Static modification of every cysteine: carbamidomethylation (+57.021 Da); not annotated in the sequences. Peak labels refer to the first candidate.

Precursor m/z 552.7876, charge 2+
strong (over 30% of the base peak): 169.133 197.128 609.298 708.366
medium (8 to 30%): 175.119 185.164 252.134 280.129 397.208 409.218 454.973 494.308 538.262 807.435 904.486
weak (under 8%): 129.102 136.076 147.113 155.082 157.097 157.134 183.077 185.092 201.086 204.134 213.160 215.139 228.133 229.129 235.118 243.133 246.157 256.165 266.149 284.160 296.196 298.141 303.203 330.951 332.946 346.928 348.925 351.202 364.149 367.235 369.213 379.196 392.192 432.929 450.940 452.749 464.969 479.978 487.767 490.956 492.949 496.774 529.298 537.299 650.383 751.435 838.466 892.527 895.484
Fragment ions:
* 175.119 = y1+
* 246.157 = y2+
* 409.218 = y3+
* 538.262 = y4+
* 609.298 = y5+
* 708.366 = y6+
* 807.435 = y7+
* 904.486 = y8+
* 452.749 = y8++
* 201.086 = b2+
* 298.141 = b3+
* 397.208 = b4+
* 229.129 = y2-NH3+
* 392.192 = y3-NH3+
* 183.077 = b2-H2O+
* 280.129 = b3-H2O+
* 379.196 = b4-H2O+
* 369.213 = a4+
* 157.097 = int SP-CO
* 169.133 = int PV-CO
* 185.092 = int SP
* 197.128 = int PV
* 266.149 = int SPV-H2O
* 284.160 = int SPV
* 296.196 = int PVV
* 364.149 = int AEY
* 367.235 = int PVVA
* 136.076 = imm Y
First choice: [Acetyl]-ASPVVAEYAR
How sure: 0.99
Mods: acetylation on the N-terminus
Formula: C49H77N13O16
Calculated mass: 1103.5611 Da
Mass error: -0.4 ppm

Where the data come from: The sample derives from Homo sapiens. Ion dissociation was performed by HCD.